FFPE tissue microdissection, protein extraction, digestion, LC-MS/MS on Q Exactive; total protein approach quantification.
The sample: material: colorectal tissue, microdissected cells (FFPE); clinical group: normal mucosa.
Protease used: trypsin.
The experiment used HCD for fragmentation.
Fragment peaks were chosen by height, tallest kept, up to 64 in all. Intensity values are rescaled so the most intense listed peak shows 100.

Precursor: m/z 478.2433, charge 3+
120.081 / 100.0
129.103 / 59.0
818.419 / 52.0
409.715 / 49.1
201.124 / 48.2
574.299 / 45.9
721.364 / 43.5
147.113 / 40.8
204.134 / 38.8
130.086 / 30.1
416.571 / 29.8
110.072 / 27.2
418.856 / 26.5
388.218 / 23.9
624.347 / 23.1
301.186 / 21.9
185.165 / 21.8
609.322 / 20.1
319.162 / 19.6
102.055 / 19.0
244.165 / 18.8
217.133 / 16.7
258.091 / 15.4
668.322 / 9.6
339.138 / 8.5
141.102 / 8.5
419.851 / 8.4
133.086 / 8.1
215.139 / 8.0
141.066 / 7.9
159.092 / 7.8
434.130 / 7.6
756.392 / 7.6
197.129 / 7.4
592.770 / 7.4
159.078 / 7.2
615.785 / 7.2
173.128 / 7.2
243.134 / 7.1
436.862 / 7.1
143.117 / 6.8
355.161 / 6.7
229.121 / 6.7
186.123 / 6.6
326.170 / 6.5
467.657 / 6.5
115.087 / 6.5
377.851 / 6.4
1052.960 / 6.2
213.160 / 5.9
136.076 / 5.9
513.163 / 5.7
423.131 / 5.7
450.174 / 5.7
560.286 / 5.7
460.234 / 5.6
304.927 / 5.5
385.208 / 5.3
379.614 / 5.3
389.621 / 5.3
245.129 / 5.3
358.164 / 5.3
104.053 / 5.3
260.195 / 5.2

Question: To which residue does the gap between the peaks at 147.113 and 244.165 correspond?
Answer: The two peaks differ by 97.052; this matches proline (P), residue mass 97.053.

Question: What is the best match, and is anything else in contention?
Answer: VLEDGTPFWSGPK, 99%

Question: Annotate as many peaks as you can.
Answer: 120.08 -> imm. F, 129.10 -> y1-H2O, 818.42 -> y7, 409.72 -> y7++, 574.30 -> y5, 721.36 -> y6, 147.11 -> y1, 130.09 -> y1-NH3, 388.22 -> y4, 301.19 -> y3, 185.17 -> a2, 102.06 -> imm. E, 244.17 -> y2, 217.13 -> PF-CO internal, 215.14 -> LE-CO internal, 141.07 -> GT-H2O internal, 159.09 -> imm. W, 159.08 -> GT internal, 243.13 -> LE internal, 213.16 -> b2, 460.23 -> y8++, 245.13 -> PF internal

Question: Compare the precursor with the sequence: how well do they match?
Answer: Referenced to the computed m/z of 478.2418, the error is +3.2 ppm.

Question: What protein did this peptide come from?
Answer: Ubiquitin-like modifier-activating enzyme 7 (UBA7, P41226), residues 697 to 709.

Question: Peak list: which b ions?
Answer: b2.

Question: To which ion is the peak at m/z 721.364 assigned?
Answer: The peak at m/z 721.364 is assigned to y6, which represents the last 6 residues (FWSGPK), charge 1+.